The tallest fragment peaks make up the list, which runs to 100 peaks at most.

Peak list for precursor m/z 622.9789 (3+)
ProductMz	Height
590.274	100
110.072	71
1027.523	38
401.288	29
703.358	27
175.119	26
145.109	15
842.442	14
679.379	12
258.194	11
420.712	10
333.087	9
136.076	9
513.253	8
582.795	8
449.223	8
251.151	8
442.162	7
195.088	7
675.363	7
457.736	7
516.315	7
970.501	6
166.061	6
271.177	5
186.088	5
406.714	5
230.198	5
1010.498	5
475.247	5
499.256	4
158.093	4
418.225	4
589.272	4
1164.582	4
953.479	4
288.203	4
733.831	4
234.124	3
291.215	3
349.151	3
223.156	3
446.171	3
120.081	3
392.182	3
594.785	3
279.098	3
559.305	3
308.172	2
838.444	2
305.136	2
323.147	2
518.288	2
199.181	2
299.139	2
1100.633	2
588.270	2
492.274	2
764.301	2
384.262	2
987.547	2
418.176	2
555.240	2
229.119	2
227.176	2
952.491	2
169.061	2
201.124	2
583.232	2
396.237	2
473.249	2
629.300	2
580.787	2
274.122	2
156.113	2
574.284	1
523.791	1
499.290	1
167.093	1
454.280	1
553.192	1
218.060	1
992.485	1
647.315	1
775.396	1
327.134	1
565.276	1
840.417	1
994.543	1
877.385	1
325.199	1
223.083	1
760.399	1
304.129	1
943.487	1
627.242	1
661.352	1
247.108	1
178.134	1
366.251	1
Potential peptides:
1. (+144.10)-IC(+57.02)GDIHGQYYDLLR, high, 99%
Mods: an iTRAQ 4-plex tag on the N-terminus and carbamidomethylation on C2
Elemental formula: C80[13C]3H127N22[15N]O24S
Calculated mass: 1865.9216 Da
Error: -3.6 ppm
Intensity explained: 85%
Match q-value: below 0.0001
Measured neutral mass: 1865.915 Da
Residues the ladder does not order: none
Fragment annotation:
y1 +R	175.119
y2 +L	288.203
y3 +L	401.288
y4 +D	516.315
y5 +Y	679.379
y6 +Y	842.442
y7 +Q	970.501
y8 +G	1027.523
y9 +H	1164.582
y9²⁺	582.795
b1 +(+144.10)-I	258.194
b2 +C(+57.02)	418.225
b3 +G	475.247
b4 +D	590.274
b5 +I	703.358
b6 +H	840.417
b6²⁺	420.712
b7²⁺ +G	449.223
b8²⁺ +Q	513.253
b9²⁺ +Y	594.785
b11²⁺ +YD	733.831
y1-NH3	158.093
y2-NH3	271.177
y3-NH3	384.262
y4-NH3	499.290
y7-H2O	952.491
y7-NH3	953.479
y8-NH3	1010.498
y9-NH3²⁺	574.284
a1	230.198
a5	675.363
int HG-CO	167.093
int GQ	186.088
int HG	195.088
int LL-CO	199.181
int DI-CO	201.124
int C(+57.02)G	218.060
int IH-CO	223.156
int LL	227.176
int DI	229.119
int IH	251.151
int YD	279.098
int YY-CO	299.139
int IHG	308.172
int HGQ	323.147
int YY	327.134
int C(+57.02)GD	333.087
int GQY	349.151
int YDL	392.182
int YYD	442.162
int C(+57.02)GDI	446.171
imm(H)	110.072
imm(Y)	136.076
tag ion	145.109

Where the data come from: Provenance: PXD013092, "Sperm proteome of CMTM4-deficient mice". Source species: Mus musculus. Recorded for this sample: material: sperm; itraq mix: Cmtm4 knockout and wild type. Proteolytic enzyme: trypsin. What were the spectra measured on? Q Exactive.